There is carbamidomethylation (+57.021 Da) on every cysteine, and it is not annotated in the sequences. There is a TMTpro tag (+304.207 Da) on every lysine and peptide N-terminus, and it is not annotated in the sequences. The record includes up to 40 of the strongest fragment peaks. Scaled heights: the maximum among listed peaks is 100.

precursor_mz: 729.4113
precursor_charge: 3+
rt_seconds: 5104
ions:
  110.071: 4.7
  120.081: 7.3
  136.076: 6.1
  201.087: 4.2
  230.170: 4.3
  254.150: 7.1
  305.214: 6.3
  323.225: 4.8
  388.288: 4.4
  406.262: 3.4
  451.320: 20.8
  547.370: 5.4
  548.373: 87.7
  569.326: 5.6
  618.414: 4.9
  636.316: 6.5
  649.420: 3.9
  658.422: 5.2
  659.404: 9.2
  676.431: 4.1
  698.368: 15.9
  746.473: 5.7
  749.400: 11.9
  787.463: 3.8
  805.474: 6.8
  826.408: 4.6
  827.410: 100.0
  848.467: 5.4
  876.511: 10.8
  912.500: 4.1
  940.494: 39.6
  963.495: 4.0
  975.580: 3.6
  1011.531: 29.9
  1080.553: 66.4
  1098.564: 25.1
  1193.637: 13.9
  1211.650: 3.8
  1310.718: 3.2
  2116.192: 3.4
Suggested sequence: TYEEIASLVAEQPK, 99%
Molecular formula: C86[13C]14H162N18[15N]4O31
Calculated monoisotopic mass: 2185.2127 Da
Matched intensity: 84%
Cleavages seen: 13 of 13
Neutral mass: 2185.212 Da
Order not fixed by the main ion series: none
What each peak is:
- 451.320: y1
- 548.373: y2
- 676.431: y3
- 805.474: y4
- 876.511: y5
- 975.580: y6
- 406.262: b1
- 569.326: b2
- 698.368: b3
- 827.410: b4
- 940.494: b5
- 1011.531: b6
- 1098.564: b7
- 1211.650: b8
- 1310.718: b9
- 658.422: y3-18
- 659.404: y3-17
- 787.463: y4-18
- 1080.553: b7-18
- 1193.637: b8-18
- 912.500: a5
- 201.087: int(AE)
- 136.076: Y immonium
- 305.214: tag ion

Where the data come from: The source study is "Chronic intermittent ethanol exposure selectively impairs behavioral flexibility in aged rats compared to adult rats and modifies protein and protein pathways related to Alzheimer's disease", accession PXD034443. This sample is of Rattus norvegicus origin. The sample: material: hippocampus; time: aged (70 weeks old at start); tmt mix: ethanol gavage and water gavage rats; fraction: 24. Protein digestion was performed with trypsin. Spectrometer: Q Exactive HF.